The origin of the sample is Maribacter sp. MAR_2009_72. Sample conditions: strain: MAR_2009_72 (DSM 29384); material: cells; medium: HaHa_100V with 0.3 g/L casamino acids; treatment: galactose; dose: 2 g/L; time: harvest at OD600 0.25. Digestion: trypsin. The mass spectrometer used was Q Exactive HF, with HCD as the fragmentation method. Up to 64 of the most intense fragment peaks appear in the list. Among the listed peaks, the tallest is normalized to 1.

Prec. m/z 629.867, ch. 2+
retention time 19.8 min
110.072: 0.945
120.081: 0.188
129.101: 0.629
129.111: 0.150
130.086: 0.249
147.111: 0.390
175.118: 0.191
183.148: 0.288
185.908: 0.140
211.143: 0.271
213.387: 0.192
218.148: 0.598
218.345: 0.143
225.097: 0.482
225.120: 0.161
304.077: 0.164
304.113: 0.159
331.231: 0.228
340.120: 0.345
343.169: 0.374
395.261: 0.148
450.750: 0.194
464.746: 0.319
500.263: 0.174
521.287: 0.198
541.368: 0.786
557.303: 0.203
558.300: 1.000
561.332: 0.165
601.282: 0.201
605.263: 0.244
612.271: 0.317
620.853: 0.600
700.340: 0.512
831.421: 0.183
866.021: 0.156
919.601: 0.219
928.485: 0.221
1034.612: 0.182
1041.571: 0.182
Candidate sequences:
* HSDHKIPIIAK 99%
Monoisotopic mass: 1257.7194 Da
Explained intensity: 66%
Precursor neutral mass: 1257.719 Da
Order not fixed by the main ion series: H4-K5, P7-I8
Ion assignments:
- 110.072: Imm-H
- 129.101: y1-H2O
- 130.086: y1-NH3
- 147.111: y1
- 183.148: internal IP-CO
- 211.143: internal IP
- 218.148: y2
- 225.097: b2
- 331.231: y3
- 340.120: b3
- 395.261: internal PIIA
- 464.746: b8++
- 521.287: b9++
- 541.368: y5
- 561.332: y10++
- 605.263: b5
- 620.853: parent-H2O++
- 700.340: b6-H2O
- 919.601: y8
- 928.485: b8
- 1034.612: y9
- 1041.571: b9